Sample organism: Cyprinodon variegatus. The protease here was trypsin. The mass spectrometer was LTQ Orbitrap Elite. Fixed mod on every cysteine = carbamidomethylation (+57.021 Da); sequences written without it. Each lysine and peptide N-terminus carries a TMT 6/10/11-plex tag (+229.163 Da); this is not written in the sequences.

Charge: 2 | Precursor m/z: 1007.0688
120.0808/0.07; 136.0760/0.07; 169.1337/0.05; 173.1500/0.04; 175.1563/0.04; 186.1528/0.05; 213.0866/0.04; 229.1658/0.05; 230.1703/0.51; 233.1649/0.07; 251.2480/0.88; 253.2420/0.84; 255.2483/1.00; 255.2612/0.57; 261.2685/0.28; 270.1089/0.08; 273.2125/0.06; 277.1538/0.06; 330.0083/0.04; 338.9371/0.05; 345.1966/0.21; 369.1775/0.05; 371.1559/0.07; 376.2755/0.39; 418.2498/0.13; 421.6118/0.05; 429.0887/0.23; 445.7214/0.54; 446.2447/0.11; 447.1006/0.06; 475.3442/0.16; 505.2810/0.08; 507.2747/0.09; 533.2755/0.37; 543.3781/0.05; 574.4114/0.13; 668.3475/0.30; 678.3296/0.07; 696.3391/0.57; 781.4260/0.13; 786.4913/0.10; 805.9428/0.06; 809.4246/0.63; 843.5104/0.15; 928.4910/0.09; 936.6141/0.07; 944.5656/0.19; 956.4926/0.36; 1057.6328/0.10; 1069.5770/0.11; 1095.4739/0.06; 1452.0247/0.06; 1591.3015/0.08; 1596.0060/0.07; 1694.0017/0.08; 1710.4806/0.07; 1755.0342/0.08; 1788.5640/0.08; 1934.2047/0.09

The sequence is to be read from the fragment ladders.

The precursor ion (m/z 1007.0688, charge 2+) has a neutral mass of 2012.123 Da.

y series, read from the C-terminus, beginning at water plus a proton (19.018):
y1 376.2755: +357.2577 = K(+229.16)
y2 475.3442: +99.0687 = V
y3 574.4114: +99.0672 = V
y5 786.4913: +212.0799 = perhaps D + P (order unknown)
y6 843.5104: +57.0191 = G
y7 944.5656: +101.0552 = T
Step from the final y ion to the whole peptide (MH+): 1068.56 = residues not identified by this step

For the b series, read from the N-terminus and start from a proton (1.007):
b1 345.1966: +344.1893 = D with the terminal +229.16
b2 446.2447: +101.0481 = T
b3 533.2755: +87.0308 = S
b4 696.3391: +163.0636 = Y
b5 809.4246: +113.0855 = L/I
b6 956.4926: +147.0680 = F
b7 1069.5770: +113.0844 = L/I

What the steps support is DTSYLFLTG{212.0799}VVK; they leave the rest open. Any L could be I.

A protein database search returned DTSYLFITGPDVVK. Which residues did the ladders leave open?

PD weighs 212.080, for the gap of 212.0799.
Total: 2012.124 Da calculated, 2012.123 Da from the precursor.

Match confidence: confident
Fragment assignments:
- 120.0808: Imm-F
- 136.0760: Imm-Y
- 230.1703: tag ion
- 270.1089: int GPD
- 345.1966: b1
- 369.1775: int GPDV
- 371.1559: int TGPD
- 376.2755: y1
- 418.2498: a2
- 446.2447: b2
- 475.3442: y2
- 505.2810: a3
- 533.2755: b3
- 574.4114: y3
- 668.3475: a4
- 678.3296: b4-18
- 696.3391: b4
- 781.4260: a5
- 786.4913: y5
- 809.4246: b5
- 843.5104: y6
- 928.4910: a6
- 944.5656: y7
- 956.4926: b6
- 1069.5770: b7